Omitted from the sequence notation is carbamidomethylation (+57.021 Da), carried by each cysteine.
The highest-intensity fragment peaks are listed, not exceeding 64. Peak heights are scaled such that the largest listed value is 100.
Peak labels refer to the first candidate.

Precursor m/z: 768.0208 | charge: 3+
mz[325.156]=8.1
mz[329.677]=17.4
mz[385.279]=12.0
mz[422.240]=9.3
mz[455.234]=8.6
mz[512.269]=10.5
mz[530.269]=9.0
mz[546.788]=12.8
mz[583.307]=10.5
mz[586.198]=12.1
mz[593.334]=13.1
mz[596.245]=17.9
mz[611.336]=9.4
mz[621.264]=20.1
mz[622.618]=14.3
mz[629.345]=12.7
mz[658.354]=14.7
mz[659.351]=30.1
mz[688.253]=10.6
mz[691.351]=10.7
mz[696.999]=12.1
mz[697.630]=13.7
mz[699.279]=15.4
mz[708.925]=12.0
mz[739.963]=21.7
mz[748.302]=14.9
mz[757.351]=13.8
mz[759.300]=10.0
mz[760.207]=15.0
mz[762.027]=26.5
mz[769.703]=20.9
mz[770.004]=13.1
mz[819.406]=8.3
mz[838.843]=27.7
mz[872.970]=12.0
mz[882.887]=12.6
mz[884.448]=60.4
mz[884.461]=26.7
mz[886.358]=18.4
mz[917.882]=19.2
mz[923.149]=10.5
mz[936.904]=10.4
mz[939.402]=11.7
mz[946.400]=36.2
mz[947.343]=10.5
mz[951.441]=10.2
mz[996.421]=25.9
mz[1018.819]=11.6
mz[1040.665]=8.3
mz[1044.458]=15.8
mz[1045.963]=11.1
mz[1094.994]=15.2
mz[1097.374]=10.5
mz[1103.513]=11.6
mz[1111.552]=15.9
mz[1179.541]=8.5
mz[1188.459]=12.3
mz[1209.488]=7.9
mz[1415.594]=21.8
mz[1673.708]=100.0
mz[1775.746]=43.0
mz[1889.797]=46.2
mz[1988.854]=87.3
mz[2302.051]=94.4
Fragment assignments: -
Sequence: none found
Precursor neutral mass: 2301.041 Da

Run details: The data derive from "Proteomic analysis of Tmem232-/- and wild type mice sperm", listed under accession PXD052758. Source species: Mus musculus. The sample: material: sperm from caudal epididymis; time: 8 weeks old; multiplexed genotypes: Tmem232 knockout and wild type. Cleavage enzyme: trypsin. The instrument used was timsTOF Pro. Fragment m/z values are singly charged equivalents where a charge could be assigned, and as recorded otherwise.